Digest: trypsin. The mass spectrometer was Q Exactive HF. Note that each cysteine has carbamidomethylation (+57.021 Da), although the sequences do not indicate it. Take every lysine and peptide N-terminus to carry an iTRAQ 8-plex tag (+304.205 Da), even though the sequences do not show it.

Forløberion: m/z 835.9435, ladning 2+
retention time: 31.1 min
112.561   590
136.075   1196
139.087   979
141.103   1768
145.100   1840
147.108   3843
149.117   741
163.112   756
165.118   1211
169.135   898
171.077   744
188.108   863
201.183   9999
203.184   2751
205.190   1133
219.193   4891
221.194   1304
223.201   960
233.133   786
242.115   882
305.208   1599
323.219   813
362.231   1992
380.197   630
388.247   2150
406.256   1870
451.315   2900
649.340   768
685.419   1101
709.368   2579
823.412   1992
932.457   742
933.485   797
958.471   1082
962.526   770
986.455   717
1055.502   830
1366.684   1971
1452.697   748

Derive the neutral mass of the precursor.
It comes to 1669.872 Da, via (m/z − 1.00728) × 2.

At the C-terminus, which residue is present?
K (lysine).

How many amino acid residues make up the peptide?
It contains 10 residues.

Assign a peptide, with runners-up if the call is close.
TTSDGGYSFK
P(correct): 98%
Next best: n/a

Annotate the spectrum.
y1 = 451.315, y3 = 685.419, y6 = 962.526, b1 = 406.256, b4 = 709.368, b6 = 823.412, b8-H2O = 1055.502, imm. Y = 136.075

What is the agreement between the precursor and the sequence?
We calculate m/z 835.9459, so the error is -2.9 ppm.